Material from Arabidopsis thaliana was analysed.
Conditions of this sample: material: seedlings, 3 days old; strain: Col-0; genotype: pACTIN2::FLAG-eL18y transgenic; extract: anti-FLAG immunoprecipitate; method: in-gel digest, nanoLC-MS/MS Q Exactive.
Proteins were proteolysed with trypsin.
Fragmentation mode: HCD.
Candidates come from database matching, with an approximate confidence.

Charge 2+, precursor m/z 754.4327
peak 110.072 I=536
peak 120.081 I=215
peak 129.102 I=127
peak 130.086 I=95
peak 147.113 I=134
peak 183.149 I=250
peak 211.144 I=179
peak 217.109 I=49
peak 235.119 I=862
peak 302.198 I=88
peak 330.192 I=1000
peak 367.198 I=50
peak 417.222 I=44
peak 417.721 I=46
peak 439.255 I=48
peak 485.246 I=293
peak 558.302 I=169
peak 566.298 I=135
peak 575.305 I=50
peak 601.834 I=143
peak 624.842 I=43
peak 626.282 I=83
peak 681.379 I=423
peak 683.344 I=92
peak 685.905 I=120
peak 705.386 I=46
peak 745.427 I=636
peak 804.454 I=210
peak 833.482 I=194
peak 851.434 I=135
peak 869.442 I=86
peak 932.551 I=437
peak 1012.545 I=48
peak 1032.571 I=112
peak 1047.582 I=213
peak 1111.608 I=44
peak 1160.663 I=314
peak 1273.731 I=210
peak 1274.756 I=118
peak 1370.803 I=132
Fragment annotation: none
What it could be: none found
Measured neutral mass: 1506.851 Da